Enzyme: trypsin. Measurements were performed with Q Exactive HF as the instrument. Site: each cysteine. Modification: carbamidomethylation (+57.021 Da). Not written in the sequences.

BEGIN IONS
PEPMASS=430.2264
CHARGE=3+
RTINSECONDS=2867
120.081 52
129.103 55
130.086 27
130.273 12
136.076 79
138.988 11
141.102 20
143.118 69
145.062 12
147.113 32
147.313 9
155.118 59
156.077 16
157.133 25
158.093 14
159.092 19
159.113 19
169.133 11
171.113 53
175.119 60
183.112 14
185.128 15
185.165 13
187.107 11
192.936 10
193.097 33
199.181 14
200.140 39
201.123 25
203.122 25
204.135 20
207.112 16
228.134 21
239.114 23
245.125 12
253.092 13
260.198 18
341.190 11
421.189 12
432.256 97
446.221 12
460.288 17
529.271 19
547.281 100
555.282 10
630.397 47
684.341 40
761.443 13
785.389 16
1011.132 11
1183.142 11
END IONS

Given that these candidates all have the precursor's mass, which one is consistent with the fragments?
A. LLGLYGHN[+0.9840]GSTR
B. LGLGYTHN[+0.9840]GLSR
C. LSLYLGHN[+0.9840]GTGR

The answer is B. Matched b and y fragment ions: 1 for A, 6 for B and 3 for C.

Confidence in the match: very high
Fragment assignments:
- y5, 547.281
- y4, 432.256
- immonium Y, 136.076
- a2, 143.118
- y1, 175.119
- b2, 171.113
- y6, 684.341
- internal LS, 201.123
- internal TH, 239.114
- internal GLG, 228.134
- y5-H2O, 529.271
- y7, 785.389
- internal LS-H2O, 183.112
- y1-NH3, 158.093
- internal HN[+0.9840], 253.092
- y2-NH3, 245.125